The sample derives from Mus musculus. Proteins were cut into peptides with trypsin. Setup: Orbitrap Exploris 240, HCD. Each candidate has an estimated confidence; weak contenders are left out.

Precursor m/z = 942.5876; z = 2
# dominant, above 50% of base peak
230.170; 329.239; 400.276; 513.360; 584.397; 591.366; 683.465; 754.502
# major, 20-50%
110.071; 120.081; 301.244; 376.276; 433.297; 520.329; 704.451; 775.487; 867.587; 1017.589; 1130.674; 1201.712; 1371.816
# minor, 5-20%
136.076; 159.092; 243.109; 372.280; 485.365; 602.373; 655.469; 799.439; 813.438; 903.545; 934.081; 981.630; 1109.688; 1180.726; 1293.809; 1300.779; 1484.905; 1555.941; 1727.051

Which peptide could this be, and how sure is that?
(tmt)-VAIAVAINQAIASGK(tmt)
Posterior probability: 99%
Other candidates: none in contention

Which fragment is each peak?
376.276 is y1 | 433.297 is y2 | 520.329 is y3 | 591.366 is y4 | 704.451 is y5 | 775.487 is y6 | 903.545 is y7 | 1017.589 is y8 | 1130.674 is y9 | 1201.712 is y10 | 1300.779 is y11 | 1371.816 is y12 | 1484.905 is y13 | 1555.941 is y14 | 329.239 is b1 | 400.276 is b2 | 513.360 is b3 | 584.397 is b4 | 683.465 is b5 | 754.502 is b6 | 867.587 is b7 | 981.630 is b8 | 1109.688 is b9 | 1180.726 is b10 | 1293.809 is b11 | 301.244 is a1 | 372.280 is a2 | 485.365 is a3 | 655.469 is a5 | 934.081 is prec-NH3^2 | 243.109 is internal-NQ | 230.170 is intact tag

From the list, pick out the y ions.
y1, y2, y3, y4, y5, y6, y7, y8, y9, y10, y11, y12, y13 and y14.

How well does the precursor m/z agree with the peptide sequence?
The calculated m/z equals 942.5878; accordingly, the error equals -0.2 ppm.

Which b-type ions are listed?
b1, b2, b3, b4, b5, b6, b7, b8, b9, b10 and b11.

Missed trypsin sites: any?
Missed sites: 0.